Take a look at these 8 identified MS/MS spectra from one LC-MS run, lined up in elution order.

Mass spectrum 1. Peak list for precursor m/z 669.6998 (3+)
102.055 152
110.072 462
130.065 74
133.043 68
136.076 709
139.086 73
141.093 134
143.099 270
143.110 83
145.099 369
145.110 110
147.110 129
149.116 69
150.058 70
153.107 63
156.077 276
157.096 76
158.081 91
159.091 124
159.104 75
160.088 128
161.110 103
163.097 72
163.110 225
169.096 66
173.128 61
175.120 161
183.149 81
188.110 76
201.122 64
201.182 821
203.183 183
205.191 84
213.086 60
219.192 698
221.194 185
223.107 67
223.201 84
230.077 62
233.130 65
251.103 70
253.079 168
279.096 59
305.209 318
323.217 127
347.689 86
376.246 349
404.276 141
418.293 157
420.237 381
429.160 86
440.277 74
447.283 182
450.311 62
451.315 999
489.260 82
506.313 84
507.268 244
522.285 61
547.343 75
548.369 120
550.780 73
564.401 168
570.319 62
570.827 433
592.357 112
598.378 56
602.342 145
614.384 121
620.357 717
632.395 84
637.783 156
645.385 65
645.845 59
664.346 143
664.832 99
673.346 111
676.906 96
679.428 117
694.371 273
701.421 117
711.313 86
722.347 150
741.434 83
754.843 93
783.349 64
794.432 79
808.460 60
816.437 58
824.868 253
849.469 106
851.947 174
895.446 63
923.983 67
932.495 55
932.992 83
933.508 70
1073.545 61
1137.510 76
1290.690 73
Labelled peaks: 451.315 = y1 +K(itraq8) | 564.401 = y2 +L | 679.428 = y3 +D | 1290.690 = y8 | 645.845 = y8²⁺ | 694.371 = y9²⁺ +P | 794.432 = y11²⁺ +SL | 420.237 = b1 +(itraq8)-D | 507.268 = b2 +S | 620.357 = b3 +L | 489.260 = b2-H2O | 602.342 = b3-H2O | 592.357 = a3 | 136.076 = Imm-Y
Suggested sequence: (itraq8)-DSLPPYTVEDLK(itraq8) and a sodium ion in place of a proton (+21.982 Da), position not fixed by the fragments, probability 0.90
Precursor neutral mass: 2006.078 Da

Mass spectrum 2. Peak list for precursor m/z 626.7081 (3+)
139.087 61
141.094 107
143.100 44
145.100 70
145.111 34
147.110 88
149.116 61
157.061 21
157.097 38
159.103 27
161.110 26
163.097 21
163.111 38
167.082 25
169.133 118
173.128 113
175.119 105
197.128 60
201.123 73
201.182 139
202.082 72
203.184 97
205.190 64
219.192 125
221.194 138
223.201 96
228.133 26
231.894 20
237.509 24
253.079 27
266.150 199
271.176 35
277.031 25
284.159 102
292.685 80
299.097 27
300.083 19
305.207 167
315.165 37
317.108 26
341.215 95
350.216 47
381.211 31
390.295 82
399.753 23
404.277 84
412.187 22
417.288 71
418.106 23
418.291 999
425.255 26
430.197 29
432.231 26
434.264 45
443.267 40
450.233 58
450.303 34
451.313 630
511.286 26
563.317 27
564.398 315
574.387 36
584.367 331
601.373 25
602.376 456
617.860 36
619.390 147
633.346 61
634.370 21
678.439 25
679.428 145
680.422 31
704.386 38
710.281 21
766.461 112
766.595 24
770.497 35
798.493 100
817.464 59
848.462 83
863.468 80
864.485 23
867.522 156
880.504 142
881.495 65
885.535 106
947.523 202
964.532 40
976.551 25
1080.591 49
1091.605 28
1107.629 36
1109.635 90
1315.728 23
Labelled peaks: 451.313 = y1 +K(itraq8) | 564.398 = y2 +I | 679.428 = y3 +N(deam) | 766.461 = y4 +S | 880.504 = y5 +N | 418.291 = b1 +(itraq8)-L | 602.376 = b3 +PS | 798.493 = b5 +PV | 885.535 = b6 +S | 863.468 = y5-NH3 | 432.231 = y5-NH3²⁺ | 976.551 = y6-NH3 | 584.367 = b3-H2O | 867.522 = b6-H2O | 390.295 = a1 | 574.387 = a3 | 770.497 = a5 | 169.133 = internal PV-CO | 173.128 = internal SL-CO | 197.128 = internal PV | 201.123 = internal SL | 202.082 = internal NS | 228.133 = internal LN | 266.150 = internal SPV-H2O | 284.159 = internal SPV | 299.097 = internal NSN(deam)-H2O | 315.165 = internal SLN | 317.108 = internal NSN(deam) | 381.211 = internal PSPV | 511.286 = internal PVSLN
Suggested sequence: (itraq8)-LPSPVSLNSN(deam)IK(itraq8), probability 0.98
Theoretical neutral mass: 1877.1083 Da; Precursor neutral mass: 1877.102 Da

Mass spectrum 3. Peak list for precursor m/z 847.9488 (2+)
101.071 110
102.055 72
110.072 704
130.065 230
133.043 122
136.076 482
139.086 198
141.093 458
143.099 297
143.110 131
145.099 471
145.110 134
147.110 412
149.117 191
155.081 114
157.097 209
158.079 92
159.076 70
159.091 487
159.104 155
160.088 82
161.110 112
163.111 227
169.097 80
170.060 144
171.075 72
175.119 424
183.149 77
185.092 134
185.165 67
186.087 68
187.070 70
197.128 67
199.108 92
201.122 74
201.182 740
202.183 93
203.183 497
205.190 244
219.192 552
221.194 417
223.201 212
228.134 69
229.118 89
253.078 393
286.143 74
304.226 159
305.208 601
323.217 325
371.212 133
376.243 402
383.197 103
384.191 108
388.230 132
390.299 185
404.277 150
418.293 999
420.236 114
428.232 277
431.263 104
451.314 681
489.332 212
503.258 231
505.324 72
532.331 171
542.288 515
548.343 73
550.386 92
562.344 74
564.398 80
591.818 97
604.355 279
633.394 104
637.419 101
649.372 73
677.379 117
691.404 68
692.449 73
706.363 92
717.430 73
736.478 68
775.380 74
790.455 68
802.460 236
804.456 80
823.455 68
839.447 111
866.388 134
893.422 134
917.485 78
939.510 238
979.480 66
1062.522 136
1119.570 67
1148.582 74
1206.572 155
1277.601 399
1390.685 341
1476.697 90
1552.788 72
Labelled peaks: 175.119 = y1 +R | 802.460 = y7 | 917.485 = y8 +D | 1206.572 = y10 +C(cam)E | 1277.601 = y11 +A | 418.293 = b1 +(itraq8)-I | 489.332 = b2 +A | 649.372 = b3 +C(cam) | 893.422 = b5 +ED | 1148.582 = b8 +AIA | 390.299 = a1 | 839.447 = parent-NH3²⁺ | 101.071 = Imm-Q | 102.055 = Imm-E | 133.043 = Imm-C(cam)
Suggested sequence: (itraq8)-IAC(cam)EDAIAIMQR, probability 0.99
Theoretical neutral mass: 1693.8798 Da; Precursor neutral mass: 1693.883 Da

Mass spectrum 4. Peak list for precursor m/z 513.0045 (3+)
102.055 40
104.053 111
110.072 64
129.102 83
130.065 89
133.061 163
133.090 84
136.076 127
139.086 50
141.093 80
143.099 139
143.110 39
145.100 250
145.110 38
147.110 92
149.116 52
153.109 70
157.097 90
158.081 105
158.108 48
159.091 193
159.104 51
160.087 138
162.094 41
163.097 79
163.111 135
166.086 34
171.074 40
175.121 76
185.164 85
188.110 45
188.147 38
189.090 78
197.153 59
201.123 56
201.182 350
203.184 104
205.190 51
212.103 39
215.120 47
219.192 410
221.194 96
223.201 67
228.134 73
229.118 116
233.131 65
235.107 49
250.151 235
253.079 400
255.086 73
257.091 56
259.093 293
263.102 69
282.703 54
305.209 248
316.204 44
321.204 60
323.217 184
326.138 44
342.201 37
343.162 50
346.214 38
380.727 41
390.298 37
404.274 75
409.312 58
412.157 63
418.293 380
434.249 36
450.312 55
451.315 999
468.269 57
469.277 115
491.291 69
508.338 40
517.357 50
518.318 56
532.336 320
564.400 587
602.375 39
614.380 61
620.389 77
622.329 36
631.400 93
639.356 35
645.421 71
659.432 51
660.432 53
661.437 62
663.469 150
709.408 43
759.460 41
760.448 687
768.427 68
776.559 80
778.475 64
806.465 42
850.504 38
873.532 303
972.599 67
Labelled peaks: 451.315 = y1 +K(itraq8) | 564.400 = y2 +I | 282.703 = y2²⁺ | 663.469 = y3 +V | 418.293 = b1 +(itraq8)-I | 532.336 = b2 +N | 645.421 = b3 +L | 760.448 = b4 +D | 873.532 = b5 +L | 972.599 = b6 +V | 390.298 = a1 | 342.201 = internal LDL | 343.162 = internal NLD | 305.209 = whole tag
Suggested sequence: (itraq8)-INLDLVIK(itraq8) isolated at M+1, probability 0.99
Theoretical neutral mass: 1534.9908 Da; Precursor neutral mass: 1535.992 Da (M+1 peak)

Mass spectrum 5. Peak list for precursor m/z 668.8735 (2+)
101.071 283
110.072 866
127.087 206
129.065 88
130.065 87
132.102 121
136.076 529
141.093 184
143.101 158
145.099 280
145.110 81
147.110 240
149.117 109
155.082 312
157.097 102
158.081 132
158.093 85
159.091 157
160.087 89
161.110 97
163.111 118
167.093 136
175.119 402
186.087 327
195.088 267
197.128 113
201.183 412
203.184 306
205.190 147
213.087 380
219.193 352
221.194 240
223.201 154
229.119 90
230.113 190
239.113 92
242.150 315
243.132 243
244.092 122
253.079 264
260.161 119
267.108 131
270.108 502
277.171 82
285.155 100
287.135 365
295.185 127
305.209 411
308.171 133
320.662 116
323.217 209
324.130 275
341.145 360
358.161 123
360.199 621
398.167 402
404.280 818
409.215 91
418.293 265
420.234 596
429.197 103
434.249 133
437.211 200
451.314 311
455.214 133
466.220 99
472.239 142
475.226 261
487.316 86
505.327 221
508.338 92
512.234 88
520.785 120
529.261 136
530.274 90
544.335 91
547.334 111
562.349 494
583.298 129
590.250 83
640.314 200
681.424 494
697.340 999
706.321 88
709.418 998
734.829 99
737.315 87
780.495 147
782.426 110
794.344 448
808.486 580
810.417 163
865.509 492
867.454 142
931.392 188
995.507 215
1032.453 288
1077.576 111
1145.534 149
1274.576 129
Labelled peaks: 132.102 = y1 +L | 260.161 = y2 +Q | 472.239 = y4 +PD | 529.261 = y5 +G | 404.280 = b1 +(itraq8)-V | 505.327 = b2 +T | 562.349 = b3 +G | 709.418 = b4 +F | 808.486 = b5 +V | 865.509 = b6 +G | 242.150 = y2-H2O | 243.132 = y2-NH3 | 358.161 = y3-NH3 | 455.214 = y4-NH3 | 512.234 = y5-NH3 | 487.316 = b2-H2O | 544.335 = b3-H2O | 681.424 = a4 | 780.495 = a5 | 270.108 = internal GPD | 341.145 = internal PDQ | 398.167 = internal GPDQ | 101.071 = Imm-Q
Suggested sequence: (itraq8)-VTGFVGPDQL, probability 0.99
Theoretical neutral mass: 1335.7341 Da; Precursor neutral mass: 1335.732 Da

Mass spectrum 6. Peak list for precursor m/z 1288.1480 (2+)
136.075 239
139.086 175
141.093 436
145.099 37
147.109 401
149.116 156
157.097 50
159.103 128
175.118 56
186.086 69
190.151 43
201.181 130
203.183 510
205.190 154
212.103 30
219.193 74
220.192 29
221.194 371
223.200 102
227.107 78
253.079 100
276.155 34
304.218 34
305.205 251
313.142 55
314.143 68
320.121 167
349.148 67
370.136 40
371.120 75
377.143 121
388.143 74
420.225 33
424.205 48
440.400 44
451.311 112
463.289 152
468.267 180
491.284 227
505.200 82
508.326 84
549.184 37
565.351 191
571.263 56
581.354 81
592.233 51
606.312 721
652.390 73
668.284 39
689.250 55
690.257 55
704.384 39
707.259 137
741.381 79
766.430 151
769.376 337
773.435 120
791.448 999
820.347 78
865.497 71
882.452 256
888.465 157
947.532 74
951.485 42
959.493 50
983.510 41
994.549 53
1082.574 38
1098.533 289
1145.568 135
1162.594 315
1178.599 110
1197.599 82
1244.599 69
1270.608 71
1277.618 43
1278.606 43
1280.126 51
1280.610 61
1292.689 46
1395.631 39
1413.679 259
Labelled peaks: 951.485 = y6 | 1162.594 = y8 +PN | 1277.618 = y9 +D | 491.284 = b1 +(itraq8)-W | 606.312 = b2 +D | 769.376 = b3 +Y | 882.452 = b4 +I | 983.510 = b5 +T | 1098.533 = b6 +D | 1197.599 = b7 +V | 1413.679 = b9 +TD | 186.086 = y2-H2O | 1145.568 = y8-NH3 | 1280.610 = b8-H2O | 463.289 = a1 | 741.381 = a3 | 773.435 = internal PNK(itraq8)E | 888.465 = internal PNK(itraq8)ED | 136.075 = Imm-Y
Suggested sequence: (itraq8)-WDYITDVTDPNK(itraq8)EDAAN, probability 0.99
Theoretical neutral mass: 2574.2699 Da; Precursor neutral mass: 2574.281 Da

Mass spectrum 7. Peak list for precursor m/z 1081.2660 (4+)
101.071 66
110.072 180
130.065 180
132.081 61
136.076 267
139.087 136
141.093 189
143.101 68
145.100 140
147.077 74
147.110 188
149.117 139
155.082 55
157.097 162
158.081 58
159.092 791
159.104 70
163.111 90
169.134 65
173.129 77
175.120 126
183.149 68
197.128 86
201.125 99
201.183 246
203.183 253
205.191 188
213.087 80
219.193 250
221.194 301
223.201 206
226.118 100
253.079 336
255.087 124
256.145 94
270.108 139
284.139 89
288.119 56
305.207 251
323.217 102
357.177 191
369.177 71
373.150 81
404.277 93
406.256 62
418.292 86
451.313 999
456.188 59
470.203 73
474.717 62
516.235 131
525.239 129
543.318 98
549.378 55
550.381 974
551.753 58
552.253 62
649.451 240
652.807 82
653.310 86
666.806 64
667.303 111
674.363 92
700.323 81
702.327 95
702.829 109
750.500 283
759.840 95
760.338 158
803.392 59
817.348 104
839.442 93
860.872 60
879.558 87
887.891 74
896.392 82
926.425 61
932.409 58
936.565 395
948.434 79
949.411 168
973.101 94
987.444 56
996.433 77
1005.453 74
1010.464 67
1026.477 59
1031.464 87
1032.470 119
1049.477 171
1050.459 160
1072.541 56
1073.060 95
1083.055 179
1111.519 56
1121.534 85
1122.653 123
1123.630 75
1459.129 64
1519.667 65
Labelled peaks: 451.313 = y1 +K(itraq8) | 550.381 = y2 +V | 649.451 = y3 +V | 750.500 = y4 +T | 879.558 = y5 +E | 936.565 = y6 +G | 1122.653 = y7 +W | 406.256 = b1 +(itraq8)-T | 543.318 = b2 +H | 674.363 = b3 +M | 948.434 = b5 +C(cam)N | 474.717 = b5²⁺ | 1049.477 = b6 +T | 525.239 = b6²⁺ | 666.806 = b8²⁺ +PW | 702.327 = b9²⁺ +A | 759.840 = b10²⁺ +D | 1031.464 = b6-H2O | 1032.470 = b6-NH3 | 516.235 = b6-H2O²⁺ | 270.108 = internal GET-H2O | 288.119 = internal GET | 369.177 = internal AAEP | 373.150 = internal WAD | 470.203 = internal PWAD | 110.072 = Imm-H | 159.092 = Imm-W | 702.829 = b9²⁺+i | 760.338 = b10²⁺+i
Suggested sequence: (itraq8)-THMC(cam)NTPWADNSAAEPEHLEFDGLTAWGETVVK(itraq8), probability 0.90
Theoretical neutral mass: 4321.0670 Da; Precursor neutral mass: 4321.035 Da

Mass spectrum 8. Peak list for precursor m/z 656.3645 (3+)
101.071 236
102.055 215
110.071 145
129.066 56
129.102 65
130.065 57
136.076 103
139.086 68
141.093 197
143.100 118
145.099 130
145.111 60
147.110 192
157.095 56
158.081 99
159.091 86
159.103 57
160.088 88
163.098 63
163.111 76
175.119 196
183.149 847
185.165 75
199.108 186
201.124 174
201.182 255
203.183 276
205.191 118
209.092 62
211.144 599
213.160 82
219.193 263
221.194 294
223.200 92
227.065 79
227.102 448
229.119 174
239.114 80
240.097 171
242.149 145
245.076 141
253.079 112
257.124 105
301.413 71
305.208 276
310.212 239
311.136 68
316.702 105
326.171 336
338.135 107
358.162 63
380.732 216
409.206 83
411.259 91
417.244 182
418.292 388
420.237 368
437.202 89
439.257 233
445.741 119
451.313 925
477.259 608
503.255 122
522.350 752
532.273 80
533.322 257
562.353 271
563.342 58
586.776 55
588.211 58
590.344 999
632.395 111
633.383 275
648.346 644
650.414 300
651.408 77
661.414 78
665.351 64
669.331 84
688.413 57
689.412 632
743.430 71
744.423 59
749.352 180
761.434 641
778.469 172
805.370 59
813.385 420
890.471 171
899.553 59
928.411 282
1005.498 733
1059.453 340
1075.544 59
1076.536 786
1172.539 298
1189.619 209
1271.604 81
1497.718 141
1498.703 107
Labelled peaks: 451.313 = y1 +K(itraq8) | 522.350 = y2 +A | 650.414 = y3 +Q | 778.469 = y4 +Q | 418.292 = b1 +(itraq8)-L | 533.322 = b2 +N(deam) | 648.346 = b3 +D | 761.434 = b4 +L | 890.471 = b5 +E | 1005.498 = b6 +D | 1076.536 = b7 +A | 1189.619 = b8 +L | 633.383 = y3-NH3 | 358.162 = internal DLE | 101.071 = Imm-Q | 102.055 = Imm-E | 305.208 = whole tag
Suggested sequence: (itraq8)-LN(deam)DLEDALQQAK(itraq8), probability 0.99
Theoretical neutral mass: 1966.0832 Da; Precursor neutral mass: 1966.072 Da

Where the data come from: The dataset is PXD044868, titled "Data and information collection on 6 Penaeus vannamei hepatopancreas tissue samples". Sample: Penaeus vannamei. Hepatopancreas protein extraction, iTRAQ labelling of pooled subgroups (3 per group), LC-MS/MS on a Q Exactive HF. The sample: material: hepatopancreas; treatment: white spot syndrome virus infection; time: 12 h post infection. Peptides were produced with trypsin as the protease. The mass spectrometer used for acquisition was Q Exactive HF.